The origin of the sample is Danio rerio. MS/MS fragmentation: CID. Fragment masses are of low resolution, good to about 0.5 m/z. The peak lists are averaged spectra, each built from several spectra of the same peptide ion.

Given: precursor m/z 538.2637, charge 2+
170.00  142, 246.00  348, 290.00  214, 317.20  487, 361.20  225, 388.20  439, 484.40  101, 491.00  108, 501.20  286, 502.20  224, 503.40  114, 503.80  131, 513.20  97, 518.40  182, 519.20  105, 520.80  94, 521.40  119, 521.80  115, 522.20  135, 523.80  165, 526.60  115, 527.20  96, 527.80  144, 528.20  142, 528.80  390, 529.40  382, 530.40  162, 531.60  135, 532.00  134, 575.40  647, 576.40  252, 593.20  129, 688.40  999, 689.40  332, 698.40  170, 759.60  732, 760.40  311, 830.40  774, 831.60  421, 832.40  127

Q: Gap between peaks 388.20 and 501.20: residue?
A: The observed gap, 113.00, agrees with the residue mass of leucine or isoleucine (L/I), 113.08.

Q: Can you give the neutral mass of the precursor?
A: It comes to 1074.513 Da, via (m/z − 1.00728) × 2.

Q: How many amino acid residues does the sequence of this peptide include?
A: The peptide is 10 residues long.

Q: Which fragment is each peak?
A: y2 at 290.00, y3 at 361.20, y5 at 575.40, y6 at 688.40, y7 at 759.60, y8 at 830.40, b2 at 246.00, b3 at 317.20, b4 at 388.20, b5 at 501.20, b7-NH3 at 698.40, precursor-H2O²⁺ at 528.80, y5 isotope at 576.40, y6 isotope at 689.40, y7 isotope at 760.40, y8 isotope at 831.60

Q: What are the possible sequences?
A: NMAAIDVADR (99%)